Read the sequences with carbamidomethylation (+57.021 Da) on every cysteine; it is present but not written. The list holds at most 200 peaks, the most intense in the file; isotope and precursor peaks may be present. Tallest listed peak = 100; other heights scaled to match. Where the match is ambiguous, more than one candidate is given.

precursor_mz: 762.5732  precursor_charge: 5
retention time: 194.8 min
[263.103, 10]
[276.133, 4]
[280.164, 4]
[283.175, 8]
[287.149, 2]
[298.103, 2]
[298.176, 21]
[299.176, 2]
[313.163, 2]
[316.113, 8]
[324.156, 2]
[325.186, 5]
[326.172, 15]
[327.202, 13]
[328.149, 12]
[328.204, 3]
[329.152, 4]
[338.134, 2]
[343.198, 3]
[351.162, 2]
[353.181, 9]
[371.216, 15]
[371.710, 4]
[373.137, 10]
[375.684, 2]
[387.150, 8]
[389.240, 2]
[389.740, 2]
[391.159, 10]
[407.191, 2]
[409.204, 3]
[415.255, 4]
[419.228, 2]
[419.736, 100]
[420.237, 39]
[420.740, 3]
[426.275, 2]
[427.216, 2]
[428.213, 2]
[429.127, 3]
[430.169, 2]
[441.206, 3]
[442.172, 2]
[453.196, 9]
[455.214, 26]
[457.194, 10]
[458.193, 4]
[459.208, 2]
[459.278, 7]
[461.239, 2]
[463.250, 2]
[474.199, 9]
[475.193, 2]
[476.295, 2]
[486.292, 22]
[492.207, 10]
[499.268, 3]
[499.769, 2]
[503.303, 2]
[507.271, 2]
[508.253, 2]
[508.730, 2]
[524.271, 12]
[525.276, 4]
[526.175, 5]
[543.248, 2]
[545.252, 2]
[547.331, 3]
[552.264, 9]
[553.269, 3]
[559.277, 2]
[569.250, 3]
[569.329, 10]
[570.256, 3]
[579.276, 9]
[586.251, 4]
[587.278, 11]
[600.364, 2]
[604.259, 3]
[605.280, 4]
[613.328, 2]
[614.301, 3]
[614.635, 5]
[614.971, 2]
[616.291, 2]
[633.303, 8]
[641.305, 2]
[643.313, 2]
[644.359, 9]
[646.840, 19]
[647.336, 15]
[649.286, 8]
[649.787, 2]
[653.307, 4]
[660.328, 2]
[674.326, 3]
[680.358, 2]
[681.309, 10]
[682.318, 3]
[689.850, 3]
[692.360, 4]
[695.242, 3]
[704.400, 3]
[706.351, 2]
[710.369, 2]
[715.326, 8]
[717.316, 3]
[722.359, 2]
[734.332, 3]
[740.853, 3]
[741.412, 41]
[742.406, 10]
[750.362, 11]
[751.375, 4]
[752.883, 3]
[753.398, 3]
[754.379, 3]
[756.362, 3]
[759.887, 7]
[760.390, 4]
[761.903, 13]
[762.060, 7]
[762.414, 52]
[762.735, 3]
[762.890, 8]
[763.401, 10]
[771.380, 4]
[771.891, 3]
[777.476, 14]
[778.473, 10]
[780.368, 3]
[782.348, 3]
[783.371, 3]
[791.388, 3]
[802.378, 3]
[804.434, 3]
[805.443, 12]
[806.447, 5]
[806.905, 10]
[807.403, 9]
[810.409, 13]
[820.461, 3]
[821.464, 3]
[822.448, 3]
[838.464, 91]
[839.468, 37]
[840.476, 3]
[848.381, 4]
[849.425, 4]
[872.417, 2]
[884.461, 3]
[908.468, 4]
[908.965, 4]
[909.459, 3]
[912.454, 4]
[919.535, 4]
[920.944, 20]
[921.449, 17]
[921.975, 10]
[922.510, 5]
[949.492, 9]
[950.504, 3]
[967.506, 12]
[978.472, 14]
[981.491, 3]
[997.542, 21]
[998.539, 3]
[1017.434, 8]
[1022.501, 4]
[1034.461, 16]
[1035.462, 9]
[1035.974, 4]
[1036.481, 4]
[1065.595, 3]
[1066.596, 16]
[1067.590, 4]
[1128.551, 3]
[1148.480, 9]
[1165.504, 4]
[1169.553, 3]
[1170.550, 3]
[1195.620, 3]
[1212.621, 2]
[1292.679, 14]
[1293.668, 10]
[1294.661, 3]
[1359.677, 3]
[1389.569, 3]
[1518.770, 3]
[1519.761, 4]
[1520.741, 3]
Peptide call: DFQTLENWMLQTLNEEPVTPEPEVEPPSAPELK with an M+1 precursor
ID confidence: 85%
Modified residues: none
Molecular formula: C170H259N39O58S
Backbone bonds with an ion: 18 of 32
Organism: Homo sapiens
Residues whose order the peaks leave open: D1-F2, L5-E6, L10-E16, P17-V18, P20-E21, E23-V24, S28-A29, E31-K33
Matched peaks:
- 263.103: b2
- 276.133: FQ internal
- 280.164: PVT-H2O internal
- 298.176: PVT internal
- 299.176: PVT internal isotope
- 324.156: PEP internal
- 325.186: QTL-H2O internal
- 326.172: EPV internal
- 328.149: TPE internal
- 329.152: TPE internal isotope
- 343.198: QTL internal
- 353.181: PPSA internal
- 371.216: y7++
- 373.137: NEE internal
- 389.240: y3
- 391.159: b3
- 419.736: y8++
- 420.237: y8++ isotope
- 420.740: y8++ 2nd isotope
- 427.216: EPVT internal
- 430.169: ENW internal
- 453.196: PEPE internal
- 455.214: EEPV internal
- 474.199: b4-H2O
- 486.292: y4
- 492.207: b4
- 524.271: PVTPE internal
- 525.276: PVTPE internal isotope
- 545.252: NWML internal
- 552.264: PEPEV internal
- 553.269: PEPEV internal isotope
- 579.276: PPSAPE internal
- 587.278: b5-H2O
- 644.359: y6
- 646.840: y12++
- 647.336: y12++ isotope
- 681.309: PEPEVE internal
- 682.318: PEPEVE internal isotope
- 717.316: b6-NH3
- 734.332: b6
- 741.412: y7
- 751.375: y14-NH3++
- 759.887: y14++
- 760.390: y14++ isotope
- 810.409: y15++
- 820.461: y8-H2O
- 821.464: y8-H2O isotope
- 838.464: y8
- 839.468: y8 isotope
- 840.476: y8 2nd isotope
- 848.381: b7
- 908.468: y17++
- 908.965: y17++ isotope
- 909.459: y17++ 2nd isotope
- 949.492: y9-H2O
- 950.504: y9-H2O isotope
- 967.506: y9
- 1017.434: b8-NH3
- 1034.461: b8
- 1035.462: b8 isotope
- 1148.480: b9-NH3
- 1165.504: b9
- 1195.620: y11
- 1292.679: y12
- 1518.770: y14
- 1519.761: y14 isotope

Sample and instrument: Sample species: Homo sapiens. Sample conditions: material: colon mucosal biopsy (sigmoid colon); clinical group: healthy; treatment: snap frozen; time: 0 min before stabilization; method: label-free nanoLC-MS/MS, Q Exactive Plus, positive HCD. Digestion protease: trypsin. How were the ions fragmented? By HCD.